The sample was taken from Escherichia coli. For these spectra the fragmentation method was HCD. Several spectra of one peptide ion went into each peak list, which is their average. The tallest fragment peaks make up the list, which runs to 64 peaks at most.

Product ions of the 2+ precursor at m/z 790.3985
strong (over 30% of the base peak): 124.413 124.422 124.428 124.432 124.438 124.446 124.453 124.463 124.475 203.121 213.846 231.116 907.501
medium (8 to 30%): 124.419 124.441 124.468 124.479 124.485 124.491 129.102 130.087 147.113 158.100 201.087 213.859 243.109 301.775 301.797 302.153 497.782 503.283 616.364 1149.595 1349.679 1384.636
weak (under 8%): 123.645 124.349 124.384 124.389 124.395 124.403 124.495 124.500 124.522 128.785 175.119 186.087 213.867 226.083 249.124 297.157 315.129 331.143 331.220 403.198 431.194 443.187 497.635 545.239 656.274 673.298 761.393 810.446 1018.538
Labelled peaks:
ion	m/z
y1 +K	147.113
y4 +DQI	503.283
y5 +I	616.364
y7 +GH	810.446
y8 +P	907.501
y10 +NQ	1149.595
y12 +AE	1349.679
b2 +MV	231.116
b3 +A	302.153
b4 +E	431.194
b5 +N	545.239
b6 +Q	673.298
y1-H2O	129.102
y1-NH3	130.087
y9-NH3	1018.538
b6-NH3	656.274
a2	203.121
a4	403.198
internal AEN	315.129
internal AENQ	443.187
Matches:
* MVAENQPGHIDQIK | 99%
Theoretical neutral mass: 1578.7824 Da | Protein's organism: Escherichia coli